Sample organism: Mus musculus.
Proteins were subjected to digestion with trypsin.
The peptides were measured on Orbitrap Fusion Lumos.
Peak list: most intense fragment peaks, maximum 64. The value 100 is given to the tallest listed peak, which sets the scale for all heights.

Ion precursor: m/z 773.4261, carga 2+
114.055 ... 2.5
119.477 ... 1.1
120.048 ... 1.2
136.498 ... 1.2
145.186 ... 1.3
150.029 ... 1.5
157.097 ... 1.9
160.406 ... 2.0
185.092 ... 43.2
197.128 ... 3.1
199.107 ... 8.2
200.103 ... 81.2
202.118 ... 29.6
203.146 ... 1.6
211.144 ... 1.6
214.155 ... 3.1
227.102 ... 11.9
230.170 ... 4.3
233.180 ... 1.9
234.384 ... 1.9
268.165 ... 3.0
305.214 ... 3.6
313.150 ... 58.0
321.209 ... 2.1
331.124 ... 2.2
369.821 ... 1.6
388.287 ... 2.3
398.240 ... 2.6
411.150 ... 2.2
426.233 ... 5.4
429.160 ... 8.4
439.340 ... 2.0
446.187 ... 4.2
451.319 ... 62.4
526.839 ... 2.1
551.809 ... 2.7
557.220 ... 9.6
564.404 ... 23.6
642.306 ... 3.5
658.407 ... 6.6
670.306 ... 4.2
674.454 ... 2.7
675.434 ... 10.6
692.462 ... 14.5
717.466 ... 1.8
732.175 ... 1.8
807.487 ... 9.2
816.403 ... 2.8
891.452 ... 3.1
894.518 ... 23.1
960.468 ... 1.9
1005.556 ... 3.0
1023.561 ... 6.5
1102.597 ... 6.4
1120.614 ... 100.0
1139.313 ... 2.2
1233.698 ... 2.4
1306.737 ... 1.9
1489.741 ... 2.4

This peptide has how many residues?
The peptide has 11 residues.

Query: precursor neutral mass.
1544.838 Da, where the mass equals 2 times (m/z − 1.00728).

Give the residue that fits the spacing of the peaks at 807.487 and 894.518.
It works out to 87.031, which fits serine (S) (residue mass 87.032).

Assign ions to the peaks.
114.055 b1, 157.097 a2, 185.092 b2, 199.107 int(PE-CO), 200.103 int(AQ), 211.144 int(IP), 227.102 int(PE), 305.214 whole tag, 313.150 b3, 331.124 int(SDQ), 398.240 a4, 426.233 b4, 429.160 int(PESD), 451.319 y1, 551.809 y7-H2O^2, 557.220 int(PESDQ), 564.404 y2, 670.306 int(PESDQI), 674.454 y3-H2O, 675.434 y3-NH3, 692.462 y3, 807.487 y4, 894.518 y5, 1005.556 y6-H2O, 1023.561 y6, 1102.597 y7-H2O, 1120.614 y7, 1233.698 y8

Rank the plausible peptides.
[Acetyl]-AAQIPESDQIK[TMTpro]
Confidence: 99%
Close rivals: none

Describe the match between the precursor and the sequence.
Theory gives m/z 773.4258; the error is then +0.4 ppm.

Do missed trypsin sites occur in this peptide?
It has none.

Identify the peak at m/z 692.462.
At m/z 692.462: y3, corresponding to the last 3 residues (QIK), charge 1+.